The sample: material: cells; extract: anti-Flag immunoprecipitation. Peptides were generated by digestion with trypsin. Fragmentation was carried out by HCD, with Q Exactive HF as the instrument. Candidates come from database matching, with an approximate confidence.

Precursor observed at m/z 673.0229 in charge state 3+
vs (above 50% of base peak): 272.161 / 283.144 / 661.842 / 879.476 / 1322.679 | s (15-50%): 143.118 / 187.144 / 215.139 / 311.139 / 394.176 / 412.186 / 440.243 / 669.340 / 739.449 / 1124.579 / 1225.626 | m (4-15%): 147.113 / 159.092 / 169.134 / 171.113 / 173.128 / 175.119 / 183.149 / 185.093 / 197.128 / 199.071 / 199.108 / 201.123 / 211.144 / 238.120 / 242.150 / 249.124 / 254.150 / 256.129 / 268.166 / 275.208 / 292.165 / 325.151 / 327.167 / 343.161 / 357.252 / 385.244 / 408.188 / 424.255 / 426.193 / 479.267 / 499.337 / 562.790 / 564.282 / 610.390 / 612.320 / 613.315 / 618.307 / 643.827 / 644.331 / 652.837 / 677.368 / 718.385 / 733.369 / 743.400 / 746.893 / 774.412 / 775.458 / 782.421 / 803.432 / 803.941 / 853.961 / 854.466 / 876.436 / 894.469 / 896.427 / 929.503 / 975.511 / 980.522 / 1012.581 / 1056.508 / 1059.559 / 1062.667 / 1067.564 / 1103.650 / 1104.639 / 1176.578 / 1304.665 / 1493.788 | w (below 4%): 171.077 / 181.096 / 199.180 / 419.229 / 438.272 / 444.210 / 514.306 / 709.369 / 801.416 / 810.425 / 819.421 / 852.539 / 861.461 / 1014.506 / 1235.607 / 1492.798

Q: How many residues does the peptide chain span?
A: It has 18 residues.

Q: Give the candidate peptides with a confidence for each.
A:
#1 YFTLGLPTGSTPLGC(pam)YKK | 90%

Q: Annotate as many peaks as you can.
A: 283.144 a2 | 661.842 y12++ | 1322.679 y12 | 879.476 y7 | 272.161 internal-TLG | 311.139 b2 | 1124.579 y10 | 187.144 internal-TL-CO | 394.176 b3-H2O | 669.340 y5 | 412.186 b3 | 1225.626 y11 | 215.139 internal-TL | 143.118 internal-LG-CO | 440.243 y7++ | 171.113 internal-LG | 652.837 y12-H2O++ | 746.893 y14++ | 147.113 y1 | 980.522 y8 | 677.368 b6-H2O | 256.129 internal-PTG | 854.466 y16++ M+1 | 199.108 internal-PT | 1067.564 y9 | 718.385 y13++ | 782.421 y6 | 853.961 y16++ | 613.315 y11++ | 733.369 internal-PLGC(pam)YK | 211.144 internal-LP | 774.412 b7-H2O | 183.149 internal-LP-CO | 238.120 internal-PTG-H2O | 1304.665 y12-H2O | 249.124 internal-FT | 803.432 y15++ | 197.128 internal-TL-H2O | 275.208 y2 | 564.282 b5-H2O | 343.161 internal-PTGS | 562.790 y10++ | 612.320 y4 | 385.244 internal-TLGL | 254.150 internal-TLG-H2O | 292.165 internal-YK | 268.166 internal-GLP | 438.272 y3 | 419.229 internal-FTLG | 444.210 internal-PTGST | 181.096 internal-PT-H2O